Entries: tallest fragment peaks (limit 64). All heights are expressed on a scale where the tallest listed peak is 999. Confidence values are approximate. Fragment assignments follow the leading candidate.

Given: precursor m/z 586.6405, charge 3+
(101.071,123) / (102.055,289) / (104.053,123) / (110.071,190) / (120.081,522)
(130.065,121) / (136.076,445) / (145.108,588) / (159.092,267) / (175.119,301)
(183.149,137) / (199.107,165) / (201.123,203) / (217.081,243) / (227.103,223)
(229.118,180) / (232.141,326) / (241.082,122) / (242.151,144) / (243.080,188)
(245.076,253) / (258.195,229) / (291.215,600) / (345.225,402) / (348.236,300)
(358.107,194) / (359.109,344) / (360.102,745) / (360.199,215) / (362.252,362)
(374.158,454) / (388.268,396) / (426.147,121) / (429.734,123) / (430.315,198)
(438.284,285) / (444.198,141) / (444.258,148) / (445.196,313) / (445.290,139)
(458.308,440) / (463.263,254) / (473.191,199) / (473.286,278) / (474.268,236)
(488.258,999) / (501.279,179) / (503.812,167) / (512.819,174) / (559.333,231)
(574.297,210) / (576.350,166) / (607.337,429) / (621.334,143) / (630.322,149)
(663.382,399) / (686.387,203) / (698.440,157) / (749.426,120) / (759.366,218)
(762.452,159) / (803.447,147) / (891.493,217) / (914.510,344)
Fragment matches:
| m/z | ion |
|---|---|
| 291.215 | y1 +K(itraq4) |
| 362.252 | y2 +A |
| 607.337 | y5 +GGM |
| 258.195 | b1 +(itraq4)-L |
| 663.382 | b4 +IYE |
| 762.452 | b5 +V |
| 891.493 | b6 +E |
| 345.225 | y2-17 |
| 102.055 | Imm-E |
| 104.053 | Imm-M |
| 136.076 | Imm-Y |
| 145.108 | whole tag |
Potential peptides: {"(itraq4)-LIYEVEEMGGMAK(itraq4)": "confident"}
Modifications: an iTRAQ 4-plex tag on the N-terminus and an iTRAQ 4-plex tag on K13
Backbone bonds with an ion: 7 of 12
From protein: Methylmalonyl-CoA mutase, mitochondrial (Mmut, P16332)
Position in protein: 443-455
Protein's organism: Mus musculus
Neutral mass: 1756.900 Da
Order not shown by the fragments: I2-E4, E7-M8, G9-M11

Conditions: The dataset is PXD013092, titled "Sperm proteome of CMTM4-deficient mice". The sample material stems from Mus musculus. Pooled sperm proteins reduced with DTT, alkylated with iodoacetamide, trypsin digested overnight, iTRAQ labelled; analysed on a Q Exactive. Sample details: material: sperm; itraq mix: Cmtm4 knockout and wild type. Digestion was done with trypsin. Measurements were performed with Q Exactive as the instrument.